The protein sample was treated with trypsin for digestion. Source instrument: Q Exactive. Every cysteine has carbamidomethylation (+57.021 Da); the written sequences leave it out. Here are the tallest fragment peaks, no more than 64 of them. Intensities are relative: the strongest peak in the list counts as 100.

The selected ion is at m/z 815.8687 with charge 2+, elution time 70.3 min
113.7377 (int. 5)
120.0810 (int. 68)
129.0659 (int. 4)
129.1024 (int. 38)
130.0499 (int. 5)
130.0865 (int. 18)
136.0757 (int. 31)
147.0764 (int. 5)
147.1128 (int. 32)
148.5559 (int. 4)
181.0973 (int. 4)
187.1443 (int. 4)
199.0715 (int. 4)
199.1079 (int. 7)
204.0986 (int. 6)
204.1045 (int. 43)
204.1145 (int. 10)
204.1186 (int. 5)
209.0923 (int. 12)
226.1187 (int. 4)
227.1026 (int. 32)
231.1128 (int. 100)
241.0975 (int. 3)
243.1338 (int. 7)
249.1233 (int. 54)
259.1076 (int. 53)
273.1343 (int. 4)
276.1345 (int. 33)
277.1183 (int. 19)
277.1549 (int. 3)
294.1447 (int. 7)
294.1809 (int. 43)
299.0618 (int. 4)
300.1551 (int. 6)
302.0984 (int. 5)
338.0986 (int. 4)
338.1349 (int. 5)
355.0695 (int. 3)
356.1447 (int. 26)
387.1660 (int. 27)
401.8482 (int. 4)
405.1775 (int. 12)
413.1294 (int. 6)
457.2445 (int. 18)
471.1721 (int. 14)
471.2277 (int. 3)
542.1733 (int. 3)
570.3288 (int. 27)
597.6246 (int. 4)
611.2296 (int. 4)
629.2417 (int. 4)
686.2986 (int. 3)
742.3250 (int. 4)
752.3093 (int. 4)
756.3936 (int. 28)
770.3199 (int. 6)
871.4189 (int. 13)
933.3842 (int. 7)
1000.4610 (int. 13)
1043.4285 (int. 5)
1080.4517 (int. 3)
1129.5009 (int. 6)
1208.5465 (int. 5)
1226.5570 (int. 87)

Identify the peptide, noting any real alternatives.
1. EFQPEEDGELYFK	0.99

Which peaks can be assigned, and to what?
imm F: 120.0810
y1-H2O: 129.1024
y1-NH3: 130.0865
imm Y: 136.0757
y1: 147.1128
int. PE-CO: 199.1079
int. PE-H2O: 209.0923
int. QP: 226.1187
int. PE: 227.1026
int. EL: 243.1338
a2: 249.1233
b2-H2O: 259.1076
int. FQ: 276.1345
b2: 277.1183
y2-NH3: 277.1549
y2: 294.1809
int. GEL: 300.1551
int. EDG: 302.0984
int. PEE-H2O: 338.1349
int. PEE: 356.1447
b3-H2O: 387.1660
b3: 405.1775
y3: 457.2445
int. PEED: 471.1721
y4: 570.3288
y6: 756.3936
y7: 871.4189
y8: 1000.4610
y9: 1129.5009
y10-H2O: 1208.5465
y10: 1226.5570

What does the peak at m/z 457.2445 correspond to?
The peak at m/z 457.2445 is assigned to y3, which represents the last 3 residues (YFK), charge 1+.

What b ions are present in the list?
b2 and b3.

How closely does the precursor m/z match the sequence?
Calculated m/z: 815.8672; error: +1.8 ppm.

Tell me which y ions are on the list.
y1, y2, y3, y4, y6, y7, y8, y9 and y10.